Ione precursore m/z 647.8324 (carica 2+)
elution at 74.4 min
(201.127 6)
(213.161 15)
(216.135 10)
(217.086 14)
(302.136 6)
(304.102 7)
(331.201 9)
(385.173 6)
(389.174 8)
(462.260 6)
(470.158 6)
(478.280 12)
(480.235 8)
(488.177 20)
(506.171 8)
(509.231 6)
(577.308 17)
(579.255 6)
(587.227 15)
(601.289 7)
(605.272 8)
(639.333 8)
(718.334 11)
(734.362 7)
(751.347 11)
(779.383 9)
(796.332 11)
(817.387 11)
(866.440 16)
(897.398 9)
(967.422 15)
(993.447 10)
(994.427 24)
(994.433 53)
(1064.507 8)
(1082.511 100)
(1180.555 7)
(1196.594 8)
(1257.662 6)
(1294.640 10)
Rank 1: VLSESSDVFSKP
Conf.: 0.99
Molecular formula: C57H91N13O21
Error: +3.9 ppm
Bond coverage: 6 of 11
Precursor neutral mass: 1293.650 Da
Matched peaks: y3 331.201; y4 478.280; y7 779.383; y8 866.440; y10 1082.511; b2 213.161; b7 718.334; b8 817.387; y10-18 1064.507; parent-17^2+ 639.333; internal SDV 302.136

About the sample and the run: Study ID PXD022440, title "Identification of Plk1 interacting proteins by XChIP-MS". The biological source of the sample is Xenopus laevis. Sample details: material: chromatin immunoprecipitate from sperm nuclei replicated in egg extract; extract: formaldehyde cross-linked chromatin immunoprecipitation, in-gel tryptic digest. The proteins underwent trypsin digestion. Mass spectrometer: TripleTOF 4600.